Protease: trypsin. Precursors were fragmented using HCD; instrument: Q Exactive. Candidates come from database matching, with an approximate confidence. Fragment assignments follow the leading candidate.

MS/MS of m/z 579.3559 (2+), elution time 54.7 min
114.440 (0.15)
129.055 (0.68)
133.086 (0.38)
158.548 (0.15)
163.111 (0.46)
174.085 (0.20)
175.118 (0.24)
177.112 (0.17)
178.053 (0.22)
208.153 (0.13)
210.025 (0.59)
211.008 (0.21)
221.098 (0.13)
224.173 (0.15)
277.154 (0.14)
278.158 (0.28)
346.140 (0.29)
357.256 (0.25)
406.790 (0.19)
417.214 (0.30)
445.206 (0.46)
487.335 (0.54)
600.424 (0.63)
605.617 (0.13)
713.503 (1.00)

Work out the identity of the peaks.
y1 175.118, b3 346.140, y6²⁺ 357.256, y7²⁺ 406.790, a4 417.214, b4 445.206, y4 487.335, y5 600.424, y6 713.503

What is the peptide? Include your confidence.
[Gln->pyro-Glu]-QYAVLIALKR (prob. 99%)

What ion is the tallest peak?
The peak at m/z 713.503 is assigned to y6, which represents the last 6 residues (LIALKR), charge 1+.

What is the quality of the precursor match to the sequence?
The computed m/z is 579.3557; the error is therefore +0.4 ppm.

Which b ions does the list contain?
b3 and b4.